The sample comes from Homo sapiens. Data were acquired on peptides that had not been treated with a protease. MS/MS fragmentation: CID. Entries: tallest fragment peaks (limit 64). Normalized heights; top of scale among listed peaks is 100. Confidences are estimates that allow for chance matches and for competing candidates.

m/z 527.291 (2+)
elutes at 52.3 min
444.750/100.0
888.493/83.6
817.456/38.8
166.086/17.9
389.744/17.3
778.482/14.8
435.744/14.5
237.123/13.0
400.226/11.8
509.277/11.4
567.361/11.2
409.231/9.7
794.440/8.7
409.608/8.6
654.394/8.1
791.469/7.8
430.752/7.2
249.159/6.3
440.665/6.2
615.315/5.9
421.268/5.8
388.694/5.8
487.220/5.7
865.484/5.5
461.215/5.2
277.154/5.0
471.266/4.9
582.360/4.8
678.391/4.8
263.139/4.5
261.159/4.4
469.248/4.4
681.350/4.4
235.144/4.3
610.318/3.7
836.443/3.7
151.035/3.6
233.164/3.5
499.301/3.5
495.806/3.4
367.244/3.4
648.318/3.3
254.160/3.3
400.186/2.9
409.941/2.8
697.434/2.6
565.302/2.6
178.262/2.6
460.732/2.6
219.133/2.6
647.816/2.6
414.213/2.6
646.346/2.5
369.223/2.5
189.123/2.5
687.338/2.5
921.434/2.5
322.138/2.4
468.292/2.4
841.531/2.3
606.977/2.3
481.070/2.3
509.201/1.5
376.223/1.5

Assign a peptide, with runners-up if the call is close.
1. RPITVSYAF, probability 0.99

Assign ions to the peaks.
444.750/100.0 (b8^2+)
888.493/83.6 (b8)
817.456/38.8 (b7)
166.086/17.9 (y1)
389.744/17.3 (?)
778.482/14.8 (?)
435.744/14.5 (b8-H2O^2+)
237.123/13.0 (y2)
400.226/11.8 (b7-H2O^2+)
509.277/11.4 (?)
567.361/11.2 (b5)
409.231/9.7 (b7^2+)
794.440/8.7 (?)
409.608/8.6 (?)
654.394/8.1 (b6)
791.469/7.8 (?)
430.752/7.2 (?)
249.159/6.3 (?)
440.665/6.2 (?)
615.315/5.9 (?)
421.268/5.8 (?)
388.694/5.8 (?)
487.220/5.7 (y4)
865.484/5.5 (?)
461.215/5.2 (?)
277.154/5.0 (?)
471.266/4.9 (?)
582.360/4.8 (?)
678.391/4.8 (?)
263.139/4.5 (?)
261.159/4.4 (?)
469.248/4.4 (?)
681.350/4.4 (?)
235.144/4.3 (?)
610.318/3.7 (?)
836.443/3.7 (?)
151.035/3.6 (?)
233.164/3.5 (?)
499.301/3.5 (?)
495.806/3.4 (?)
367.244/3.4 (b3)
648.318/3.3 (?)
254.160/3.3 (b2)
400.186/2.9 (y3)
409.941/2.8 (?)
697.434/2.6 (?)
565.302/2.6 (?)
178.262/2.6 (?)
460.732/2.6 (?)
219.133/2.6 (?)
647.816/2.6 (?)
414.213/2.6 (?)
646.346/2.5 (?)
369.223/2.5 (?)
189.123/2.5 (?)
687.338/2.5 (y6)
921.434/2.5 (?)
322.138/2.4 (internal SYA)
468.292/2.4 (b4)
841.531/2.3 (?)
606.977/2.3 (?)
481.070/2.3 (?)
509.201/1.5 (?)
376.223/1.5 (?)

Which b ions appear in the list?
b2, b3, b4, b5, b6, b7 and b8.

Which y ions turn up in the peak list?
y1, y2, y3, y4 and y6.

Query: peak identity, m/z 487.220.
Peak at m/z 487.220, assigned y4: the last 4 residues (SYAF), charge 1+.